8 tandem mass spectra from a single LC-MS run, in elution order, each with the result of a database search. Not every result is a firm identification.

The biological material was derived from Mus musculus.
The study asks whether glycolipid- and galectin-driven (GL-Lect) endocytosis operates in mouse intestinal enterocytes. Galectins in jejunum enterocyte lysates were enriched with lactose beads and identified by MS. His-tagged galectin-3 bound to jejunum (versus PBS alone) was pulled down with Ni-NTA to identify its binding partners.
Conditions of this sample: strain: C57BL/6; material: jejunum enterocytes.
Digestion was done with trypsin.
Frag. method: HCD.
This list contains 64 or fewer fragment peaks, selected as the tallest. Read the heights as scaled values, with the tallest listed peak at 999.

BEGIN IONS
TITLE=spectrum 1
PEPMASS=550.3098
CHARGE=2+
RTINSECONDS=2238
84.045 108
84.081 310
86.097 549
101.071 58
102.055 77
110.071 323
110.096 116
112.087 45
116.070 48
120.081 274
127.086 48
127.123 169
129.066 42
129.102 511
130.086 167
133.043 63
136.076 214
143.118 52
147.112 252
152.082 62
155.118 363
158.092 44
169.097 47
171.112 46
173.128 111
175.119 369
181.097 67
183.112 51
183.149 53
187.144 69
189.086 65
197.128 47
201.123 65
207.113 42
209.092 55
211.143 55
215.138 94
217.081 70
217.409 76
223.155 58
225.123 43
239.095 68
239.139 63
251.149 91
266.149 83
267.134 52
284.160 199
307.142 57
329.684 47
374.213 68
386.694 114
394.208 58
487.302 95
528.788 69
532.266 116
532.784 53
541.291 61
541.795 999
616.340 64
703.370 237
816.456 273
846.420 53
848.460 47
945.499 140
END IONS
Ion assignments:
84.045 → E-H2O immonium
84.081 → K-NH3 immonium
86.097 → L/I immonium
101.071 → Q immonium
102.055 → E immonium
112.087 → R-NH3 immonium
127.123 → a1
155.118 → b1
158.092 → y1-NH3
173.128 → int(LS-CO)
175.119 → y1
183.112 → int(LS-H2O)
189.086 → int(SE-CO)
201.123 → int(LS)
217.081 → int(SE)
266.149 → b2-H2O
267.134 → b2-NH3
284.160 → b2
374.213 → y3
487.302 → y4
541.795 → p-NH3(2+)
616.340 → y5
703.370 → y6
816.456 → y7
945.499 → y8
Best hit: (+26)-KELSEIAQR
ID confidence: 90%
Competing matches: none in contention
Modifications: an acetaldehyde adduct on the N-terminus; Monoisotopic mass: 1098.6033 Da; Explained intensity: 55%; Backbone bonds with an ion: 7 of 8; Species: Mus musculus; Observed mass: 1098.605 Da; Residues whose order the peaks leave open: A7-Q8

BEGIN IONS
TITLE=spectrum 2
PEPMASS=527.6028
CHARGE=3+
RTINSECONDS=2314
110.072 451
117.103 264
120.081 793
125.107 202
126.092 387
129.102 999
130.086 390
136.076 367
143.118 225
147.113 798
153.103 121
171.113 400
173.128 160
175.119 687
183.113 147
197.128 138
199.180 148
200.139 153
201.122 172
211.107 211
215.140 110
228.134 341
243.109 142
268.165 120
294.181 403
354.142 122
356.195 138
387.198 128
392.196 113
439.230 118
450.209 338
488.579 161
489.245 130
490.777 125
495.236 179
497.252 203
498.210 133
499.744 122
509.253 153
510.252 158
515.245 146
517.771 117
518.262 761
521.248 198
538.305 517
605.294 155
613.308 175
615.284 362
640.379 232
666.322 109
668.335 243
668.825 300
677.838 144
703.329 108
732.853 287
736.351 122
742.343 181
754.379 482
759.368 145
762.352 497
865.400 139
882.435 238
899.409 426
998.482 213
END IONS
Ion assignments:
110.072 → H immonium
120.081 → F immonium
175.119 → y1
200.139 → a2
211.107 → b2-NH3
228.134 → b2
356.195 → b3
387.198 → y3
450.209 → y8(2+)
499.744 → y9(2+)
613.308 → y11(2+)
615.284 → y6
668.335 → y12-H2O(2+)
668.825 → y12-NH3(2+)
732.853 → y13-NH3(2+)
762.352 → y7
899.409 → y8
998.482 → y9
Best hit: VQQNIVHFGGNPDR
ID confidence: 99%
Competing matches: none in contention
Modifications: none; Chemical formula: C68H105N23O21; Monoisotopic mass: 1579.7855 Da; Explained intensity: 35%; Backbone bonds with an ion: 8 of 13; Species: Mus musculus; Observed mass: 1579.787 Da; Residues whose order the peaks leave open: V1-Q2, N4-I5, G9-N11, P12-D13

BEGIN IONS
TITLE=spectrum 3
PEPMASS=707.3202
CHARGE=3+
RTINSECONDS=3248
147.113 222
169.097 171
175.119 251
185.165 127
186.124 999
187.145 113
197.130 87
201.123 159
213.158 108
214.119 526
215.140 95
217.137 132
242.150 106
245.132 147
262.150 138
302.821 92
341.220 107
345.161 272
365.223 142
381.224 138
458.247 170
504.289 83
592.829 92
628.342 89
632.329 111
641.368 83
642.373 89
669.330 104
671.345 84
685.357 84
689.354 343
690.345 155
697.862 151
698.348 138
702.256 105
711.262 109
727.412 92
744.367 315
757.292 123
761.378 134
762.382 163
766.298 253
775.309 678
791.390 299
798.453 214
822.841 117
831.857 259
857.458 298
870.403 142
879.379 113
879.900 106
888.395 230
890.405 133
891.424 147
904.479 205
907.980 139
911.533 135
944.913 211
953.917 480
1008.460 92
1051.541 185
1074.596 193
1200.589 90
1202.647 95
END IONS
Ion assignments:
147.113 → y1
186.124 → a2
197.130 → int(PV)
214.119 → b2
217.137 → int(ML-CO)
245.132 → int(ML)
345.161 → b3
458.247 → b4
766.298 → y15-H2O(2+)
775.309 → y15(2+)
822.841 → y16-H2O(2+)
831.857 → y16(2+)
870.403 → y8
879.379 → y17-H2O(2+)
879.900 → y17-NH3(2+)
888.395 → y17(2+)
944.913 → y18-H2O(2+)
953.917 → y18(2+)
Best hit: NVMLLPVGSADDGAHSQNEK plus a potassium ion in place of a proton (+37.956 Da), site not determined
ID confidence: 40%
Competing matches: other - 60%
Observed mass: 2118.939 Da

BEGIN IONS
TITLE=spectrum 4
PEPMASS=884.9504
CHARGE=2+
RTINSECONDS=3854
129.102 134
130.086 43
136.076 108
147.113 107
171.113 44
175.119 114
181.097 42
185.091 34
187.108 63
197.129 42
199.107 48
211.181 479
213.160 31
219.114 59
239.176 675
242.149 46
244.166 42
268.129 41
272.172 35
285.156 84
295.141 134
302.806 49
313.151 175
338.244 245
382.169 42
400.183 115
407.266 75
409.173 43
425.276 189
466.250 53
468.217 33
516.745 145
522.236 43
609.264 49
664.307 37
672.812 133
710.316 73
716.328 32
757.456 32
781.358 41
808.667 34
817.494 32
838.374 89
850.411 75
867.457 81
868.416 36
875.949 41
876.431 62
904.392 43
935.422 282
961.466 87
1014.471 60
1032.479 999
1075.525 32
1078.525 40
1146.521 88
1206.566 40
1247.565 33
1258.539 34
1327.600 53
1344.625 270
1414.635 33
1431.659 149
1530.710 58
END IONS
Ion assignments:
129.102 → y1-H2O
130.086 → y1-NH3
147.113 → y1
171.113 → int(PT-CO)
181.097 → int(PT-H2O)
185.091 → int(SP)
187.108 → int(VS)
199.107 → int(PT)
211.181 → a2
213.160 → int(LV)
239.176 → b2
295.141 → int(PTN-H2O)
313.151 → int(PTN)
338.244 → b3
400.183 → int(SPTN)
407.266 → b4-H2O
425.276 → b4
468.217 → y9(2+)
516.745 → y10(2+)
522.236 → y4
609.264 → y5
664.307 → y13-NH3(2+)
672.812 → y13(2+)
710.316 → y6
716.328 → y14(2+)
781.358 → y7
838.374 → y8
875.949 → p-H2O(2+)
876.431 → p-NH3(2+)
935.422 → y9
1014.471 → y10-H2O
1032.479 → y10
1146.521 → y11
1247.565 → y12
1327.600 → y13-NH3
1344.625 → y13
1414.635 → y14-NH3
1431.659 → y14
1530.710 → y15
Best hit: (+26)-VLVSPTNPPGATSSC(cam)QK
ID confidence: 85%
Competing matches: other - 15%
Modifications: an acetaldehyde adduct on the N-terminus and carbamidomethylation on C15; Monoisotopic mass: 1767.8825 Da; Explained intensity: 80%; Backbone bonds with an ion: 13 of 16; Species: Mus musculus; Observed mass: 1767.886 Da; Residues whose order the peaks leave open: V1-L2, S14-Q16

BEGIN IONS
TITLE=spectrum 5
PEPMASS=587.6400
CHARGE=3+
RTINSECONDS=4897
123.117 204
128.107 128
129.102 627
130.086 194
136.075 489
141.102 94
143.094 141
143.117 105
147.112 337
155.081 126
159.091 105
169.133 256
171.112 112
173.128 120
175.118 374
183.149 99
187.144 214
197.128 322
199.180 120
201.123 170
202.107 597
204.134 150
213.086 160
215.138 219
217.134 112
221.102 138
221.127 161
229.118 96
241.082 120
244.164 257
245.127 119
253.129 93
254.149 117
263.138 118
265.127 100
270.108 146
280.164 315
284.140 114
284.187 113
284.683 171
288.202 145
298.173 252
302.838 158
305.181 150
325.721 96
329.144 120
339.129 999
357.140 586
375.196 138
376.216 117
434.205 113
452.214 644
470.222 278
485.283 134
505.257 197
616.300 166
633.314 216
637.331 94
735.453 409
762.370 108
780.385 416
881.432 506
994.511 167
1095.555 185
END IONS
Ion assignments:
129.102 → y1-H2O
130.086 → y1-NH3
147.112 → y1
169.133 → int(PV-CO)
173.128 → int(SI-CO)
187.144 → int(TL-CO)
197.128 → int(PV)
201.123 → int(SI)
204.134 → y2
213.086 → b2
215.138 → int(TL)
270.108 → b3
280.164 → int(SIP-H2O)
298.173 → int(SIP)
305.181 → y3
329.144 → a4
339.129 → b4-H2O
357.140 → b4
376.216 → y4
452.214 → b5-H2O
470.222 → b5
505.257 → y5
616.300 → y6-NH3
633.314 → y6
637.331 → y12-H2O(2+)
762.370 → y7-H2O
780.385 → y7
881.432 → y8
994.511 → y9
1095.555 → y10
Best hit: (+26)-EGGSIPVTLTFQEATGK
ID confidence: 90%
Competing matches: none in contention
Modifications: an acetaldehyde adduct on the N-terminus; Monoisotopic mass: 1759.8992 Da; Explained intensity: 60%; Backbone bonds with an ion: 14 of 16; Species: Mus musculus; Observed mass: 1759.898 Da; Residues whose order the peaks leave open: E1-G2, P6-V7

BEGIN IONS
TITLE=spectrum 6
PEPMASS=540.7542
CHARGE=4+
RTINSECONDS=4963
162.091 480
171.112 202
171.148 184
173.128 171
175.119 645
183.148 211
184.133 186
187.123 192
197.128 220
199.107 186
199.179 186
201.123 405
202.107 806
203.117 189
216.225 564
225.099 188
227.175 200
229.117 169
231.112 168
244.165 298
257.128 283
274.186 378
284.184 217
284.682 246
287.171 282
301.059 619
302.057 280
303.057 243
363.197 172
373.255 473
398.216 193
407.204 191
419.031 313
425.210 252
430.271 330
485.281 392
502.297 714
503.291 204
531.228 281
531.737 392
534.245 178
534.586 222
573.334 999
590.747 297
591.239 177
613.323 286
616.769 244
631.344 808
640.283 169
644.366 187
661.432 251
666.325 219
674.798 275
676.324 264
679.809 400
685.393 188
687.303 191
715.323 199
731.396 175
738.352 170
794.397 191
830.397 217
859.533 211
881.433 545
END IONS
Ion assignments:
175.119 → y1
225.099 → b2
274.186 → y2
373.255 → y3
407.204 → b4-H2O
425.210 → b4
485.281 → y4-NH3
502.297 → y4
590.747 → b10(2+)
613.323 → y5-H2O
616.769 → y10(2+)
631.344 → y5
640.283 → b11(2+)
674.798 → b12-H2O(2+)
687.303 → b6
794.397 → y6
881.433 → y7
Best hit: HSSIFDQLDVVSYEEVVR and a calcium ion in place of two protons (+37.947 Da), position not fixed by the fragments
ID confidence: 90%
Competing matches: none in contention
Species: Mus musculus; Observed mass: 2158.988 Da

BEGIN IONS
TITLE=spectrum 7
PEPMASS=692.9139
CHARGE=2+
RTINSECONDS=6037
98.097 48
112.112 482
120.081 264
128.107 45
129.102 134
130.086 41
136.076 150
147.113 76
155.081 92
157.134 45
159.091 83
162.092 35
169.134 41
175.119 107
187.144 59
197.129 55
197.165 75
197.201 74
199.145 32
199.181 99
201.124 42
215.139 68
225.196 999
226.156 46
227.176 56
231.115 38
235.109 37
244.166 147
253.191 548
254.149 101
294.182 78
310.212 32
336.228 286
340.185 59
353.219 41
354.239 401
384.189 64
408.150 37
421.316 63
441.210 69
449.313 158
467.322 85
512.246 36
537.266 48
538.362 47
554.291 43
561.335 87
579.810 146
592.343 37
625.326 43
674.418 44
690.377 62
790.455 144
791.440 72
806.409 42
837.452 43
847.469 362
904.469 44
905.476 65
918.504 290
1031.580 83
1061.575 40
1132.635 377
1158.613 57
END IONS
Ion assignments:
112.112 → a1
120.081 → F immonium
129.102 → y1-H2O
130.086 → y1-NH3
147.113 → y1
155.081 → int(GP)
187.144 → int(IT-CO)
197.129 → int(IT-H2O)
215.139 → int(IT)
225.196 → a2
253.191 → b2
294.182 → y2
336.228 → b3-H2O
354.239 → b3
384.189 → int(PTNA)
449.313 → b4-H2O
467.322 → b4
538.362 → b5
592.343 → y5
674.418 → b7-H2O
847.469 → y8
918.504 → y9
1031.580 → y10
1132.635 → y11
Best hit: (+26)-IITLAGPTNAIFK
ID confidence: 80%
Competing matches: other - 20%
Observed mass: 1383.813 Da

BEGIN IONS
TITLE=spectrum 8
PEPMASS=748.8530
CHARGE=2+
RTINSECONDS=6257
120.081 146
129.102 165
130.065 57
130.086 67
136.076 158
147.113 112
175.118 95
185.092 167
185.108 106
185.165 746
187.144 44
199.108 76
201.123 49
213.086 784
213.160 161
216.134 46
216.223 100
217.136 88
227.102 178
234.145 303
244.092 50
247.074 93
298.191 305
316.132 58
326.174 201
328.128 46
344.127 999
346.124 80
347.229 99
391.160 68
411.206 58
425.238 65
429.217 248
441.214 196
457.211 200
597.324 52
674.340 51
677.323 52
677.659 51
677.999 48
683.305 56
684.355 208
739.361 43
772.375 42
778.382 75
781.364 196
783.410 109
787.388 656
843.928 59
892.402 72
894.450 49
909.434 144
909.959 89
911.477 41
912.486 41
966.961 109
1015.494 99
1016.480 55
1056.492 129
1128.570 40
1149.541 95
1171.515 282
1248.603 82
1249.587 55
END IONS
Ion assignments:
120.081 → F immonium
175.118 → y1
298.191 → a2
441.214 → b3
781.364 → y6
892.402 → y7-NH3
909.434 → y7
1056.492 → y8
1171.515 → y9
Best hit: (+26)-LWDFQGFEC(cam)IR
ID confidence: 75%
Competing matches: other - 25%
Observed mass: 1495.691 Da